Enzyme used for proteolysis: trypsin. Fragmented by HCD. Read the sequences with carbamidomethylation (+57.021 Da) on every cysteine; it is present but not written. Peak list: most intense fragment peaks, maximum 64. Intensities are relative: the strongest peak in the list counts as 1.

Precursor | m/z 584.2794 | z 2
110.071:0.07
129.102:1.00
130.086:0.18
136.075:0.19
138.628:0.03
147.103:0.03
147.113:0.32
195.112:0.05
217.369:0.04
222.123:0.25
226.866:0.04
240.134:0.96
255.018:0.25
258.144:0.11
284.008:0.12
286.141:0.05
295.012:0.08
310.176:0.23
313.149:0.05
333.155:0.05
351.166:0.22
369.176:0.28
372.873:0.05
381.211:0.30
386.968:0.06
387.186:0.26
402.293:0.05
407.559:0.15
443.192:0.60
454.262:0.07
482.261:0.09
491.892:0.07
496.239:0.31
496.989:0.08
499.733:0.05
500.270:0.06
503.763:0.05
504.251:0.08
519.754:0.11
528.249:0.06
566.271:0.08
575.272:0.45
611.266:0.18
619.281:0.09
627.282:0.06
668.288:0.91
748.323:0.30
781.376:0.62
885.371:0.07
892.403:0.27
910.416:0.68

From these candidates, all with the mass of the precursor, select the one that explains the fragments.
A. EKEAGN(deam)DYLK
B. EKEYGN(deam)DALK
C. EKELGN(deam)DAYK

C; EKELGN(deam)DAYK.

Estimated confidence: very strong
Fragment annotation:
m/z 129.10: y1-H2O+
m/z 240.13: b2-H2O+
m/z 668.29: y6+
m/z 910.42: y8+
m/z 781.38: y7+
m/z 575.27: p-H2O++
m/z 147.11: y1+
m/z 496.24: y4+
m/z 381.21: y3+
m/z 369.18: b3-H2O+
m/z 892.40: y8-H2O+
m/z 387.19: b3+
m/z 310.18: y2+
m/z 136.08: immonium Y
m/z 130.09: y1-NH3+
m/z 611.27: y5+
m/z 519.75: y9++
m/z 258.14: b2+
m/z 482.26: b4-H2O+
m/z 500.27: b4+
m/z 286.14: int. LGN(deam)